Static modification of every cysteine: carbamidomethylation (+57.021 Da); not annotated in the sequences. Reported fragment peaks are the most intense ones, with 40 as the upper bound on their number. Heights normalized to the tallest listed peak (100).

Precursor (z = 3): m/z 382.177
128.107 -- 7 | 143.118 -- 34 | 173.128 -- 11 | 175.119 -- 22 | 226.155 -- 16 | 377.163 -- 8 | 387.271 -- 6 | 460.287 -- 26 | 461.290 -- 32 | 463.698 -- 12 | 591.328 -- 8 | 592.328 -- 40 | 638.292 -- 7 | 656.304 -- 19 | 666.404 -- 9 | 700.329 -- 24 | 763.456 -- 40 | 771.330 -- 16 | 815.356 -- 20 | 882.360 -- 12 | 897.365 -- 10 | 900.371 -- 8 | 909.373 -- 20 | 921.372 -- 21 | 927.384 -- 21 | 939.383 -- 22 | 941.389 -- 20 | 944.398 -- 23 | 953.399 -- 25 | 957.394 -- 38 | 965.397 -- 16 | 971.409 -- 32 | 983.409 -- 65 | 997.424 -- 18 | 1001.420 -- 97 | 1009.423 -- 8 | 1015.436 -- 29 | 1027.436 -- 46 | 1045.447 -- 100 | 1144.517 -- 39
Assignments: y1 +R = 175.119 | y3 +VL = 387.271 | y7 = 815.356 | y8 +E = 944.398 | y9 +T = 1045.447 | y8-18^2 = 463.698 | y9-18 = 1027.436 | a2 = 173.128 | prec = 1144.517
Best match: VTEDTSSVLR with a calcium ion in place of two protons (+37.947 Da); the site is not settled, very likely, 90%
Source protein: Propionyl-CoA carboxylase alpha chain, mitochondrial (PCCA, P05165)
Residues: 654-663
Taxon: Homo sapiens

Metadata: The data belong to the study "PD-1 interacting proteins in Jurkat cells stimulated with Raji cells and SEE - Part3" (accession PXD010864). Species of origin: Homo sapiens. Recorded for this sample: strain: Jurkat T cells with Raji B cells; material: cell lysate; extract: Strep-Tactin affinity purification of PD-1 complexes. The proteins had been digested by trypsin. Mass spectrometer: Orbitrap Fusion Lumos. Fragment m/z values are singly charged equivalents where a charge could be assigned, and as recorded otherwise.